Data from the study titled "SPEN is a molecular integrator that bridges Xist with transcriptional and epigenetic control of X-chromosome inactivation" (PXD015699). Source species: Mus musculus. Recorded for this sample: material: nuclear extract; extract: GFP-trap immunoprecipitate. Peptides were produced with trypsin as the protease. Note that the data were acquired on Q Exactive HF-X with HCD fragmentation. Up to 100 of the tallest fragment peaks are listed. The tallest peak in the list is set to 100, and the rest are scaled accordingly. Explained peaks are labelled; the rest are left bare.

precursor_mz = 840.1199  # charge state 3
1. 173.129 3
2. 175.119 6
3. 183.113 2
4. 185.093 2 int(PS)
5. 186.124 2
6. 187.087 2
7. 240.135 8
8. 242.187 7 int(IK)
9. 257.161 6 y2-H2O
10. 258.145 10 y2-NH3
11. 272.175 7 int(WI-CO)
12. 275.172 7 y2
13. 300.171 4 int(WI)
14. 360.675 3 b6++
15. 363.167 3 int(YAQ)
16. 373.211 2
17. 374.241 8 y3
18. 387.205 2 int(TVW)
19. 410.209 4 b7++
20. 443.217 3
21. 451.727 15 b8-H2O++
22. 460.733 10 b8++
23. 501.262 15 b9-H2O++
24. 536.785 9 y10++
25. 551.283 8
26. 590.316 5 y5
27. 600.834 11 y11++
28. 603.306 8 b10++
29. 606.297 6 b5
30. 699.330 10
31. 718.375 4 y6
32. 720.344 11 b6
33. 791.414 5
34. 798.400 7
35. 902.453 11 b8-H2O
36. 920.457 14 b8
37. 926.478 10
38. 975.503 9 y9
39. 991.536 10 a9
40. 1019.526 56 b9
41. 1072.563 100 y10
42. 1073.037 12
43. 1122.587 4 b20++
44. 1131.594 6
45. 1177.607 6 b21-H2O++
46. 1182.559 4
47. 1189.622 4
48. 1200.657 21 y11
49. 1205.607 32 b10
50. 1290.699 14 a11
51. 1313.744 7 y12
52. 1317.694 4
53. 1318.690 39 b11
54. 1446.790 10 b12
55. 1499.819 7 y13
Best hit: RSYAQNVTVWIKPSGLQTDVQK [0.99]
Modified residues: none
Calculated monoisotopic mass: 2517.3340 Da
Error: +1.5 ppm
Matched intensity: 84%
Bonds covered: 13 of 21
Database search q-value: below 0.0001
Protein match: Integrator complex subunit 14 (Ints14, Q8R3P6)
Precursor neutral mass: 2517.338 Da
Stretches of unproven order: R1-Q5, S14-L16, T18-D19, Q21-K22